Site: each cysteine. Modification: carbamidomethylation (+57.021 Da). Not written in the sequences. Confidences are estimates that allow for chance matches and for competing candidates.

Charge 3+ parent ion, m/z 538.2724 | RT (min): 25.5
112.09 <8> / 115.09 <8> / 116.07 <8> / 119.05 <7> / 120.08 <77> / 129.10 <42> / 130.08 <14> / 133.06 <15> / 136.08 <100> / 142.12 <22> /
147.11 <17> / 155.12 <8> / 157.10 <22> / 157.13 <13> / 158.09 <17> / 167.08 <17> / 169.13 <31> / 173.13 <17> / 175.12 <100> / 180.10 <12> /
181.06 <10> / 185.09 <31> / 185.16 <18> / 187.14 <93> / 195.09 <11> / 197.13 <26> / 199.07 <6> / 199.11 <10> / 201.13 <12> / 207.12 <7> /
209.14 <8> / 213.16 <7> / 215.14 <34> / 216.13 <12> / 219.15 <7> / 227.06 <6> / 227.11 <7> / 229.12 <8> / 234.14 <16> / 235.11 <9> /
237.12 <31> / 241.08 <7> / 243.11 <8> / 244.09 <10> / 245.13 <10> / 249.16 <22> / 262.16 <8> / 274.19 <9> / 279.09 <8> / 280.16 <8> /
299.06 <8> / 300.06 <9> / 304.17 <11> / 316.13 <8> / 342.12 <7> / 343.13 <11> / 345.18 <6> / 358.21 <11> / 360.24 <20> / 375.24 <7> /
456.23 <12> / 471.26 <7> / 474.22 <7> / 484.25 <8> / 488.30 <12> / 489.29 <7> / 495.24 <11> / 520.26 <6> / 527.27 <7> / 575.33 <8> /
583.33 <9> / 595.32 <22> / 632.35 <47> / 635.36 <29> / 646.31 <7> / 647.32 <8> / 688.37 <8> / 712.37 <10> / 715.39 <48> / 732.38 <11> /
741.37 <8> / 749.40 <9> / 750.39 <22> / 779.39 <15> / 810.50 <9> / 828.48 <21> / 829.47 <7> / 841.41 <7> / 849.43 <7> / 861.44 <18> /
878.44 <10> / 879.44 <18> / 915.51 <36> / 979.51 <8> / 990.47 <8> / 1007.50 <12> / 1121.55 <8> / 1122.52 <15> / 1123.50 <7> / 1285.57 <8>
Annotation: 175.12 = y1, 360.24 = y3, 488.30 = y4, 635.36 = y5, 750.39 = y6, 879.44 = y7, 1007.50 = y8, 1122.52 = y9, 1285.57 = y10, 215.14 = b2, 158.09 = y1-NH3, 471.26 = y4-NH3, 990.47 = y8-NH3, 495.24 = y8-H2O^2, 741.37 = y12-H2O^2, 197.13 = b2-H2O, 187.14 = a2, 112.09 = Imm-R-NH3, 120.08 = Imm-F, 136.08 = Imm-Y
Best hit: ITIYDQEN(deam)FQGKR 95%
Calculated mass: 1611.7893 Da | Mass error: +3.8 ppm | Backbone bonds with an ion: 10 of 12 | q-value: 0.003 | Protein's organism: Mus musculus

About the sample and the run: The sample derives from Mus musculus. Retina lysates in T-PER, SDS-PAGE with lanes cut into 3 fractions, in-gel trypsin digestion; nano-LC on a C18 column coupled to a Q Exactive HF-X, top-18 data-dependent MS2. Experimental condition: strain: C57BL/6J; material: retina; extract: global proteome (no glycan enrichment). Protease used: trypsin. The peptide ions were fragmented by HCD.